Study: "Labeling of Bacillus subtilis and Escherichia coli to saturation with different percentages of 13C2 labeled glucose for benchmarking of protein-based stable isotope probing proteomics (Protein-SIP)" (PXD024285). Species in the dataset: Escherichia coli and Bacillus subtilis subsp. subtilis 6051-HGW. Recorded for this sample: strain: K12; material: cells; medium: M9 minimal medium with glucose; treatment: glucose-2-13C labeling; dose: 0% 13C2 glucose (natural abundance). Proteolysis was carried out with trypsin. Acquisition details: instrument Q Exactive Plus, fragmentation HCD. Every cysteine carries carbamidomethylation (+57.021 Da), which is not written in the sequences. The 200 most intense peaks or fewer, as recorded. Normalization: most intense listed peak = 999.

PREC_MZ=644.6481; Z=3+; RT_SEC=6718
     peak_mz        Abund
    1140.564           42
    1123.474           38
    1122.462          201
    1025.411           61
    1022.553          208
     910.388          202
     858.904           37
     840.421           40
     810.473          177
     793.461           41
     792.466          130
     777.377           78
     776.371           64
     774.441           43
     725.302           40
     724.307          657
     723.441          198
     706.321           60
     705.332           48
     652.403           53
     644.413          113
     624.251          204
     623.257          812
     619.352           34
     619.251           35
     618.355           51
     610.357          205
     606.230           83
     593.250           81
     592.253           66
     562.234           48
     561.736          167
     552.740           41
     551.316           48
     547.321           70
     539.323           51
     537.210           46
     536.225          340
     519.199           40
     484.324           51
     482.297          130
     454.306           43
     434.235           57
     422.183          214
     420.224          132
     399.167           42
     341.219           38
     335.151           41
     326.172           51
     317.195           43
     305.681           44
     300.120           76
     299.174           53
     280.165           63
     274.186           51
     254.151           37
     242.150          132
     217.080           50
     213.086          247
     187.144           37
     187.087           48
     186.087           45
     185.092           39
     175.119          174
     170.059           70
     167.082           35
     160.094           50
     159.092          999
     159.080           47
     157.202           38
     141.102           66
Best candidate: APSLLQLSPDWTSNSCR
Estimated probability: 0.99
Calculated monoisotopic mass: 1930.9207 Da
Precursor error: +0.9 ppm
Share of listed intensity explained: 73%
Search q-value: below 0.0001
Protein match: Colicin I receptor (cirA, P17315)
Position in protein: 420-436
Organism: Escherichia coli
Explained peaks:
141.102: a2
159.092: imm. W
160.094: imm. W isotope
167.082: internal PS-H2O
175.119: y1
185.092: internal PS
213.086: internal PD
242.150: internal LQ
300.120: internal SPD
335.151: y2
399.167: internal PDW
422.183: y3
454.306: a5
482.297: b5
519.199: y4-NH3
536.225: y4
539.323: internal PSLLQ
561.736: y9²⁺
562.234: y9²⁺ isotope
606.230: y5-NH3
610.357: b6
623.257: y5
652.403: internal PSLLQL
723.441: b7
724.307: y6
792.466: b8-H2O
810.473: b8
910.388: y7
1022.553: b10
1025.411: y8
1122.462: y9
1123.474: y9 isotope